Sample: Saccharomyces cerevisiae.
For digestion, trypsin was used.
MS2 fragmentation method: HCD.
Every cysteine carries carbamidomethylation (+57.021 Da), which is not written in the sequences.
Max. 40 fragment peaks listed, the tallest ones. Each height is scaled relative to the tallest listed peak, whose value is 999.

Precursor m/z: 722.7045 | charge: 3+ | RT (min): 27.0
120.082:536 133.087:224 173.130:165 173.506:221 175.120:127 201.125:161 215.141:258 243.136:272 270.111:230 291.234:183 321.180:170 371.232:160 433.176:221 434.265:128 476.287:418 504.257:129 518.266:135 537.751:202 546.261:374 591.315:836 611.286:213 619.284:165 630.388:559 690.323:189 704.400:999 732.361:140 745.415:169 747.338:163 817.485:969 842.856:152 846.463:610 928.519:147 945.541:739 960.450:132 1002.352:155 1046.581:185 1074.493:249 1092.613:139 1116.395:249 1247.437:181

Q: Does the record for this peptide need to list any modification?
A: No, nothing to report.

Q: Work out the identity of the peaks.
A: {"120.08": "F immonium", "173.13": "int. LS-CO", "175.12": "y1+", "201.13": "int. LS", "215.14": "int. TL", "270.11": "b3+", "433.18": "b4+", "476.29": "y4+", "518.27": "a5+", "546.26": "b5+", "591.32": "y5+", "704.40": "y6+", "747.34": "b7+", "817.49": "y7+", "928.52": "y8-NH3+", "945.54": "y8+", "960.45": "b9+", "1074.49": "b10+", "1092.61": "y9+"}

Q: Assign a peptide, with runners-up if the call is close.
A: PGDYLSNVNNFQLIDSTLR
Probability: 99%

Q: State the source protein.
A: Homocitrate synthase, cytosolic isozyme (LYS20, P48570), residues 13 to 31.

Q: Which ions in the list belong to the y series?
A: y1, y4, y5, y6, y7, y8 and y9.